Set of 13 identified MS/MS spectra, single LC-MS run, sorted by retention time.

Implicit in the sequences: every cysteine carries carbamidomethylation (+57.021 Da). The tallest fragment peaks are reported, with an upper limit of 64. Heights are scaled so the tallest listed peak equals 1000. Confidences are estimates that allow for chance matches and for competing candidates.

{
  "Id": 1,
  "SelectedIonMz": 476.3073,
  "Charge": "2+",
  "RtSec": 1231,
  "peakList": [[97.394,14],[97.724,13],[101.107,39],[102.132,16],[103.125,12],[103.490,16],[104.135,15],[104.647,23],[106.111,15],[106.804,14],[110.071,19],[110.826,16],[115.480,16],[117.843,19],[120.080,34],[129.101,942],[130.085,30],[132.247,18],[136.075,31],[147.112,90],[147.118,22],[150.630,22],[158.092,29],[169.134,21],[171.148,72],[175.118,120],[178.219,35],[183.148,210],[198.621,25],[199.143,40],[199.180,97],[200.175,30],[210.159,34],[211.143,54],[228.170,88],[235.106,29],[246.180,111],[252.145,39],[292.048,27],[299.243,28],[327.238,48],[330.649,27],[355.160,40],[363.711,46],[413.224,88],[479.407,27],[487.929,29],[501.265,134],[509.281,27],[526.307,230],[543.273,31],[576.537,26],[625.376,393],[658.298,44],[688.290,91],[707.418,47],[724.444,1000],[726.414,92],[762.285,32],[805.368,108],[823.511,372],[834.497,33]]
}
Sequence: KVVVLTHR - 99%
Precursor mass error: -2.6 ppm
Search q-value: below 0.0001
Protein's organism: Flavobacterium johnsoniae
Matched peaks: 175.118 -> y1, 413.224 -> y3, 526.307 -> y4, 625.376 -> y5, 724.444 -> y6, 823.511 -> y7, 228.170 -> b2, 327.238 -> b3, 158.092 -> y1-NH3, 509.281 -> y4-NH3, 707.418 -> y6-NH3, 210.159 -> b2-H2O, 211.143 -> b2-NH3, 101.107 -> a1, 200.175 -> a2, 299.243 -> a3, 171.148 -> internal VV-CO, 199.143 -> internal VV, 110.071 -> imm(H)

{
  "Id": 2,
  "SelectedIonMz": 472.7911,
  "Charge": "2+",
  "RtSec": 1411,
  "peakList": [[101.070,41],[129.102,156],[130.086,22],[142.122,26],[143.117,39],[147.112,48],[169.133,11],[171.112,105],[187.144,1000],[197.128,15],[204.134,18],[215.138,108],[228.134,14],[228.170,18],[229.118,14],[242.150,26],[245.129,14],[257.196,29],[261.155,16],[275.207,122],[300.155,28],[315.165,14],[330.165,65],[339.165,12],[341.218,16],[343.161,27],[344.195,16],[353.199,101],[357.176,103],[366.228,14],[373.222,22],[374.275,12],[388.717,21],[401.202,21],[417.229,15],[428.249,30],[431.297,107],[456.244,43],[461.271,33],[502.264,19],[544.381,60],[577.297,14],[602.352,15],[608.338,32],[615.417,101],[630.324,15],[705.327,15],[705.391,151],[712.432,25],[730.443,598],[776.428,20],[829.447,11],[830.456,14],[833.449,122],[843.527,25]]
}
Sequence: TIDAIGVKK - 99%
Precursor mass error: -2.7 ppm
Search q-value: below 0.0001
Protein's organism: Flavobacterium johnsoniae
Matched peaks: 147.112 -> y1, 275.207 -> y2, 374.275 -> y3, 431.297 -> y4, 544.381 -> y5, 615.417 -> y6, 730.443 -> y7, 843.527 -> y8, 215.138 -> b2, 330.165 -> b3, 401.202 -> b4, 129.102 -> y1-H2O, 130.086 -> y1-NH3, 257.196 -> y2-H2O, 712.432 -> y7-H2O, 197.128 -> b2-H2O, 187.144 -> a2, 228.170 -> internal VK, 229.118 -> internal ID, 300.155 -> internal IDA, 341.218 -> internal AIGV, 357.176 -> internal DAIG
Probable co-eluting peptide: IGAPFKEGK, charge 2, m/z 473.77; its peaks: 171.112 -> b2, 204.134 -> y2, 242.150 -> b3, 461.271 -> y4, 608.338 -> y5, 705.391 -> y6, 776.428 -> y7, 833.449 -> y8

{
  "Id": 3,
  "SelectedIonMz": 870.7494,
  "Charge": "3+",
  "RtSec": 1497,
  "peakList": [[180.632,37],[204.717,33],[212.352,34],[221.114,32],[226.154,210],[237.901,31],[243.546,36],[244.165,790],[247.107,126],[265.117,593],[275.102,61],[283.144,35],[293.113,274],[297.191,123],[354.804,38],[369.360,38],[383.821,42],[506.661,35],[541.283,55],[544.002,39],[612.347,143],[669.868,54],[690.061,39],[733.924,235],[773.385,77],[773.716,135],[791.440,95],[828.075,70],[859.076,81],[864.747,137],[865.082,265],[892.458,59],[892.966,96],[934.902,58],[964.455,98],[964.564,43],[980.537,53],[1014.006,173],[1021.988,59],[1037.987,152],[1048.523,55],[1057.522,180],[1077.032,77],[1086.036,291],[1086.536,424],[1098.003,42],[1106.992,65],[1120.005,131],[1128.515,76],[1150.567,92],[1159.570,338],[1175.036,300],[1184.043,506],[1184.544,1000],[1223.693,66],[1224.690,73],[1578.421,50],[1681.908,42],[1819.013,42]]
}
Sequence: EYFGSGGESDDSRPIRDTTPAKPK - 90%
Precursor mass error: -3.6 ppm
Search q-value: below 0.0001
Protein's organism: Flavobacterium johnsoniae
Matched peaks: 244.165 -> y2, 733.924 -> y13(2+), 791.440 -> y14(2+), 892.458 -> y16(2+), 1014.006 -> y19(2+), 1057.522 -> y20(2+), 1086.036 -> y21(2+), 1159.570 -> y22(2+), 773.385 -> y22(3+), 293.113 -> b2, 934.902 -> b17(2+), 1120.005 -> b21(2+), 1184.043 -> b22(2+), 226.154 -> y2-H2O, 1048.523 -> y20-H2O(2+), 1077.032 -> y21-H2O(2+), 1150.567 -> y22-H2O(2+), 275.102 -> b2-H2O, 1175.036 -> b22-H2O(2+), 265.117 -> a2, 864.747 -> prec-H2O(3+), 865.082 -> prec-NH3(3+), 297.191 -> internal PAK, 773.716 -> y22(3+) isotope, 892.966 -> y16(2+) isotope, 1086.536 -> y21(2+) isotope, 1184.544 -> b22(2+) isotope

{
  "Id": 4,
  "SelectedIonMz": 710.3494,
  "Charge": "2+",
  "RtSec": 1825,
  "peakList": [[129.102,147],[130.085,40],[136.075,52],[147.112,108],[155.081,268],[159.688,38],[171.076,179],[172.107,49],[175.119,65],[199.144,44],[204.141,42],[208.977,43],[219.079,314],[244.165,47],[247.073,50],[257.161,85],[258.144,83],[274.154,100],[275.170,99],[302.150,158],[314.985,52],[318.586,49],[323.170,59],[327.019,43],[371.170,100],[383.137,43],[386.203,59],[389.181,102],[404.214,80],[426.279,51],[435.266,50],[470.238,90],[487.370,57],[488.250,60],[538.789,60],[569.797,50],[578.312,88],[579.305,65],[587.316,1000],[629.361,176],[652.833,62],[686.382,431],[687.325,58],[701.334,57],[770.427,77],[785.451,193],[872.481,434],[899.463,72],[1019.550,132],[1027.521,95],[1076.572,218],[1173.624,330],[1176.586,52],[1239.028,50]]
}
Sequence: DMPGFSVGPKEQK - 99%
Precursor mass error: -1.5 ppm
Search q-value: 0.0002
Protein's organism: Flavobacterium johnsoniae
Matched peaks: 147.112 -> y1, 275.170 -> y2, 404.214 -> y3, 629.361 -> y5, 686.382 -> y6, 785.451 -> y7, 872.481 -> y8, 1019.550 -> y9, 1076.572 -> y10, 538.789 -> y10(2+), 1173.624 -> y11, 587.316 -> y11(2+), 652.833 -> y12(2+), 247.073 -> b2, 129.102 -> y1-H2O, 130.085 -> y1-NH3, 257.161 -> y2-H2O, 258.144 -> y2-NH3, 386.203 -> y3-H2O, 578.312 -> y11-H2O(2+), 383.137 -> b4-H2O, 219.079 -> a2, 155.081 -> internal PG, 302.150 -> internal PGF, 389.181 -> internal PGFS, 488.250 -> internal PGFSV

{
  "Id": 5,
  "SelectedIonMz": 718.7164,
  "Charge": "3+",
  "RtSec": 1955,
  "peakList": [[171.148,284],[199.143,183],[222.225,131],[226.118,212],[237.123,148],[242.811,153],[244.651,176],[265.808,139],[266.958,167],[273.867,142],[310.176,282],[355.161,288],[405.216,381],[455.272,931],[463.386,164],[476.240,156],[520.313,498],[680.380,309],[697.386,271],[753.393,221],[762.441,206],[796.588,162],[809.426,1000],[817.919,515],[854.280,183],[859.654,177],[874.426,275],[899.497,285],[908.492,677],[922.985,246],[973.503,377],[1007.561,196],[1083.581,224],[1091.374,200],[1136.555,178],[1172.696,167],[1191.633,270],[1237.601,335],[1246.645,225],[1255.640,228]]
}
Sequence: RQAVPQEVVTM(ox)HIEPLYK - 99%
Precursor mass error: -1.4 ppm
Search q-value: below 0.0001
Protein's organism: Flavobacterium johnsoniae
Matched peaks: 310.176 -> y2, 520.313 -> y4, 762.441 -> y6, 899.497 -> y7, 1246.645 -> y10, 455.272 -> b4, 680.380 -> b6, 809.426 -> b7, 405.216 -> b7(2+), 908.492 -> b8, 1007.561 -> b9, 1255.640 -> b11, 753.393 -> b13(2+), 817.919 -> b14(2+), 922.985 -> b16(2+), 1083.581 -> y9-CH4SO, 697.386 -> prec-CH4SO(3+), 171.148 -> internal VV-CO, 199.143 -> internal VV, 226.118 -> internal PQ, 355.161 -> internal PQE

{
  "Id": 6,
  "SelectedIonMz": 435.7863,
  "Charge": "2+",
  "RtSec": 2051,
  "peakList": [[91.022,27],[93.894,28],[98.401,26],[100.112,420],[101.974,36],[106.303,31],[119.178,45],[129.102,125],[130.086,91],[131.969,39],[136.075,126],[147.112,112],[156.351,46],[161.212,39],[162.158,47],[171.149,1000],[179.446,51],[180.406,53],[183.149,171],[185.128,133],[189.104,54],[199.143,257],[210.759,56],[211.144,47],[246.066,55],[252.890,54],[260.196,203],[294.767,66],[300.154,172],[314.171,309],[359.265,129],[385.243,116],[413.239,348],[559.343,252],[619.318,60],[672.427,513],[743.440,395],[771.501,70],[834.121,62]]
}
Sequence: VVIAEVIK - 99%
Precursor mass error: -0.6 ppm
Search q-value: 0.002
Protein's organism: Flavobacterium johnsoniae
Matched peaks: 147.112 -> y1, 260.196 -> y2, 359.265 -> y3, 559.343 -> y5, 672.427 -> y6, 771.501 -> y7, 199.143 -> b2, 129.102 -> y1-H2O, 130.086 -> y1-NH3, 171.149 -> a2, 185.128 -> internal IA, 300.154 -> internal AEV, 314.171 -> internal IAE, 413.239 -> internal VIAE

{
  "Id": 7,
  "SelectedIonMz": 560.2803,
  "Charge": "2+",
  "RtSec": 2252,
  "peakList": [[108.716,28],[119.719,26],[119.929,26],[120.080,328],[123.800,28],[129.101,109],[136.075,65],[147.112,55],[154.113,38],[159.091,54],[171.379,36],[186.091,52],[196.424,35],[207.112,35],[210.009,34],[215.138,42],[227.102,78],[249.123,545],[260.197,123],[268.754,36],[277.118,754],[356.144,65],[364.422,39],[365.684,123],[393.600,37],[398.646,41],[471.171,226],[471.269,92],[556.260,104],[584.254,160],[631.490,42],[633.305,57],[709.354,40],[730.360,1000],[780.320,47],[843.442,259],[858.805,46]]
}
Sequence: FEIPEEDLK - 99%
Precursor mass error: -3.1 ppm
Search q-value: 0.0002
Protein's organism: Flavobacterium johnsoniae
Matched peaks: 147.112 -> y1, 260.197 -> y2, 633.305 -> y5, 730.360 -> y6, 365.684 -> y6(2+), 843.442 -> y7, 277.118 -> b2, 129.101 -> y1-H2O, 249.123 -> a2, 227.102 -> internal PE, 356.144 -> internal PEE, 471.171 -> internal PEED, 584.254 -> internal PEEDL, 120.080 -> imm(F)

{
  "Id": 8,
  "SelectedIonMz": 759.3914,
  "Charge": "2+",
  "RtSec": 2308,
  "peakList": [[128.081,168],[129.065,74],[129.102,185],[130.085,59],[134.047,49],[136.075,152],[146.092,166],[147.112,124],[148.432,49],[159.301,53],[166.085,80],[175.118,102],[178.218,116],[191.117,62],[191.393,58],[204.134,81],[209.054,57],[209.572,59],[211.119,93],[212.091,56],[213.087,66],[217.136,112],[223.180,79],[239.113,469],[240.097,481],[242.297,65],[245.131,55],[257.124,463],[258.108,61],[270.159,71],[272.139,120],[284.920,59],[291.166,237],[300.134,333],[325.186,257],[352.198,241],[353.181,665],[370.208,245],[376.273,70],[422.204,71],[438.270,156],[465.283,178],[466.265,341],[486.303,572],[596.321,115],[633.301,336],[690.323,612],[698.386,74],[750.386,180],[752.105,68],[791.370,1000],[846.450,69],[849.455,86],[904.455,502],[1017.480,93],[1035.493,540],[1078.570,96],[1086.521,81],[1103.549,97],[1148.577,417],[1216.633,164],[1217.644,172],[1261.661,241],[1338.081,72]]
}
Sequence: QQIIMITGPNMSGK - 99%
Precursor mass error: -3.9 ppm
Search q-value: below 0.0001
Protein's organism: Flavobacterium johnsoniae
Matched peaks: 147.112 -> y1, 204.134 -> y2, 291.166 -> y3, 422.204 -> y4, 633.301 -> y6, 690.323 -> y7, 791.370 -> y8, 904.455 -> y9, 1035.493 -> y10, 1148.577 -> y11, 1261.661 -> y12, 257.124 -> b2, 370.208 -> b3, 129.102 -> y1-H2O, 130.085 -> y1-NH3, 1017.480 -> y10-H2O, 239.113 -> b2-H2O, 240.097 -> b2-NH3, 352.198 -> b3-H2O, 353.181 -> b3-NH3, 465.283 -> b4-H2O, 466.265 -> b4-NH3, 596.321 -> b5-H2O, 1078.570 -> b10-H2O, 750.386 -> prec-H2O(2+), 217.136 -> internal IM-CO, 245.131 -> internal IM

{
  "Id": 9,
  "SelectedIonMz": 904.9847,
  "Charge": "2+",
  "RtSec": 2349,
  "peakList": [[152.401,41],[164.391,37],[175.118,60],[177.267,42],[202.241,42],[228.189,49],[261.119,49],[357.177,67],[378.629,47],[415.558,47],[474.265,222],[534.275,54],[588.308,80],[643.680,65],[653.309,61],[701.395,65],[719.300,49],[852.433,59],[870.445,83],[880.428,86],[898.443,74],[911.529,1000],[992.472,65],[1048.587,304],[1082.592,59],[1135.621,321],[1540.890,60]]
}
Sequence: IGFENLSHPLLNPTTR - 90%
Precursor mass error: -1.8 ppm
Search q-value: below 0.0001
Protein's organism: Flavobacterium johnsoniae
Matched peaks: 175.118 -> y1, 474.265 -> y4, 588.308 -> y5, 701.395 -> y6, 911.529 -> y8, 1048.587 -> y9, 1135.621 -> y10, 898.443 -> b8, 880.428 -> b8-H2O, 870.445 -> a8, 357.177 -> internal ENL

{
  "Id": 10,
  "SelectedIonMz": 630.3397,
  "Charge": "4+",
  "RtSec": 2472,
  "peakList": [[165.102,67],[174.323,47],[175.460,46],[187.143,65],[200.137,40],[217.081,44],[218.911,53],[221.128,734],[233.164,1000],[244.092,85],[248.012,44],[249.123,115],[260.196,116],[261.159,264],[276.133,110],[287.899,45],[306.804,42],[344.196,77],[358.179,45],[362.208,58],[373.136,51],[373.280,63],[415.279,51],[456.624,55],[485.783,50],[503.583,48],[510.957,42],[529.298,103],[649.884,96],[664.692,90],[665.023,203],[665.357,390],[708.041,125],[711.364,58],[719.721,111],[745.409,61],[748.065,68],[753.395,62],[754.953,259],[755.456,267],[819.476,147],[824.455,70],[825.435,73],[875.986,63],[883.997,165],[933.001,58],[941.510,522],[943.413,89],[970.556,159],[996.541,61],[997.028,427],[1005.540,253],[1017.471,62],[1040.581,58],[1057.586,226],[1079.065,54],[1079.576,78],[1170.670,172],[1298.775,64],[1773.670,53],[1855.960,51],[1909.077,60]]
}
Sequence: FLTFQDEEPIKLSPKENELLK - 99%
Precursor mass error: -2.8 ppm
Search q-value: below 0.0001
Protein's organism: Flavobacterium johnsoniae
Matched peaks: 260.196 -> y2, 373.280 -> y3, 187.143 -> y3(2+), 745.409 -> y6, 970.556 -> y8, 485.783 -> y8(2+), 1057.586 -> y9, 529.298 -> y9(2+), 1170.670 -> y10, 1298.775 -> y11, 649.884 -> y11(2+), 754.953 -> y13(2+), 819.476 -> y14(2+), 883.997 -> y15(2+), 941.510 -> y16(2+), 1005.540 -> y17(2+), 1079.065 -> y18(2+), 719.721 -> y18(3+), 753.395 -> y19(3+), 261.159 -> b2, 362.208 -> b3, 933.001 -> y16-NH3(2+), 996.541 -> y17-H2O(2+), 997.028 -> y17-NH3(2+), 344.196 -> b3-H2O, 233.164 -> a2, 221.128 -> internal TF-CO, 244.092 -> internal QD, 249.123 -> internal TF, 276.133 -> internal FQ, 373.136 -> internal QDE, 711.364 -> internal PKENEL, 755.456 -> y13(2+) isotope, 1079.576 -> y18(2+) isotope

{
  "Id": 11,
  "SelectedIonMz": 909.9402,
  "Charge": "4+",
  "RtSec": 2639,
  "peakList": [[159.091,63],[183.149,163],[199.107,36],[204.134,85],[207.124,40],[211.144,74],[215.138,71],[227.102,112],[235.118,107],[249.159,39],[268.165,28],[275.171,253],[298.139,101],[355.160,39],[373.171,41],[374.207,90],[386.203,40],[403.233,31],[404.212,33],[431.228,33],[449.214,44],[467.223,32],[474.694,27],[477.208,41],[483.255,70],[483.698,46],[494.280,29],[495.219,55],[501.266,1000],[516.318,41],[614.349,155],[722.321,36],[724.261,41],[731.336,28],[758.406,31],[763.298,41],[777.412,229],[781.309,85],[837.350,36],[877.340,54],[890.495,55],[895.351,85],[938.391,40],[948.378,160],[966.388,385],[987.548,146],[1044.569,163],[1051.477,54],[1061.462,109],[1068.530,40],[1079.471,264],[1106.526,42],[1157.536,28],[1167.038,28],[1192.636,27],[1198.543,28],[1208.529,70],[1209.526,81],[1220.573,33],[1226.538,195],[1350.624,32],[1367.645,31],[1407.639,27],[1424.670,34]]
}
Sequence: EIDHGNDNAIFPHINKWSQDNFGPIYIPEAGK - 90%
Precursor mass error: -3.2 ppm
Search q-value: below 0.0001
Protein's organism: Flavobacterium johnsoniae
Matched peaks: 204.134 -> y2, 275.171 -> y3, 404.212 -> y4, 501.266 -> y5, 614.349 -> y6, 777.412 -> y7, 890.495 -> y8, 987.548 -> y9, 494.280 -> y9(2+), 1044.569 -> y10, 495.219 -> b4, 781.309 -> b7, 895.351 -> b8, 966.388 -> b9, 483.698 -> b9(2+), 1079.471 -> b10, 1226.538 -> b11, 386.203 -> y4-H2O, 483.255 -> y5-H2O, 477.208 -> b4-H2O, 763.298 -> b7-H2O, 877.340 -> b8-H2O, 948.378 -> b9-H2O, 474.694 -> b9-H2O(2+), 1061.462 -> b10-H2O, 1208.529 -> b11-H2O, 722.321 -> b13-NH3(2+), 1157.536 -> b20-H2O(2+), 215.138 -> a2, 467.223 -> a4, 938.391 -> a9, 1051.477 -> a10, 1198.543 -> a11, 183.149 -> internal PI-CO, 199.107 -> internal PE-CO, 207.124 -> internal PH-CO, 211.144 -> internal PI, 227.102 -> internal PE, 235.118 -> internal PH, 268.165 -> internal GPI, 298.139 -> internal PEA, 355.160 -> internal PEAG, 374.207 -> internal PIY, 431.228 -> internal GPIY, 159.091 -> imm(W), 1209.526 -> b11-H2O isotope

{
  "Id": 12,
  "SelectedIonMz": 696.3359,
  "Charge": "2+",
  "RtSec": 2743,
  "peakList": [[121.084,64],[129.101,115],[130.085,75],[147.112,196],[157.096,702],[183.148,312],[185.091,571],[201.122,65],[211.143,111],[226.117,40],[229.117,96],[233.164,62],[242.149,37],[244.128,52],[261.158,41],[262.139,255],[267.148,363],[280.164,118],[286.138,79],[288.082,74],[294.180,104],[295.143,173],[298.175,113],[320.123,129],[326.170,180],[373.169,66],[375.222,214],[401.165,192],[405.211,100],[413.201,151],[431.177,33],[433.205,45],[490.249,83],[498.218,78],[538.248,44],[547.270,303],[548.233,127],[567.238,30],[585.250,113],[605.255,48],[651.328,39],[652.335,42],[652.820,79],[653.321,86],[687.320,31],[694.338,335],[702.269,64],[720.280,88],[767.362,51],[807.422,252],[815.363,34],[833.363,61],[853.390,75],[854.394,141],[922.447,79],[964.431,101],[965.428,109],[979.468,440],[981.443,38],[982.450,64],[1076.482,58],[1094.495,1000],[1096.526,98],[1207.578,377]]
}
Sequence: SPIDGDIFGDIDK - 99%
Precursor mass error: -3.1 ppm
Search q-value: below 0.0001
Protein's organism: Flavobacterium johnsoniae
Matched peaks: 147.112 -> y1, 262.139 -> y2, 375.222 -> y3, 490.249 -> y4, 547.270 -> y5, 694.338 -> y6, 807.422 -> y7, 922.447 -> y8, 979.468 -> y9, 1094.495 -> y10, 1207.578 -> y11, 652.820 -> y12(2+), 185.091 -> b2, 298.175 -> b3, 413.201 -> b4, 585.250 -> b6, 129.101 -> y1-H2O, 130.085 -> y1-NH3, 244.128 -> y2-H2O, 1076.482 -> y10-H2O, 280.164 -> b3-H2O, 567.238 -> b6-H2O, 157.096 -> a2, 183.148 -> internal PI-CO, 201.122 -> internal ID-CO, 211.143 -> internal PI, 229.117 -> internal ID, 233.164 -> internal IF-CO, 261.158 -> internal IF, 286.138 -> internal IDG, 288.082 -> internal DGD, 320.123 -> internal FGD, 326.170 -> internal PID, 401.165 -> internal IDGD, 433.205 -> internal GDIF, 498.218 -> internal PIDGD, 653.321 -> y12(2+) isotope

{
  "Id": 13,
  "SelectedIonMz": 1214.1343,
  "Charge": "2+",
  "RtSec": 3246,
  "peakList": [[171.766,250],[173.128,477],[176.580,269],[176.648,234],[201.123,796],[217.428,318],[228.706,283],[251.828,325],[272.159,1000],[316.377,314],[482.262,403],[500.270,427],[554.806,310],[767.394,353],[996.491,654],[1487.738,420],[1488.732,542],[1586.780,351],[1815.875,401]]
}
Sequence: SLALDLLDVFDTKGTAAGLDTYK - 90%
Precursor mass error: -1.7 ppm
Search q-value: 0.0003
Protein's organism: Flavobacterium johnsoniae
Matched peaks: 767.394 -> y7, 996.491 -> y10, 1487.738 -> y14, 1586.780 -> y15, 201.123 -> b2, 272.159 -> b3, 500.270 -> b5, 482.262 -> b5-H2O, 173.128 -> a2, 1488.732 -> y14 isotope

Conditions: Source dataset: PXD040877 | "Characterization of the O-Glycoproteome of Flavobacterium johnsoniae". Taxon: Flavobacterium johnsoniae UW101. The sample was digested using trypsin. Instrument: Orbitrap Fusion Lumos.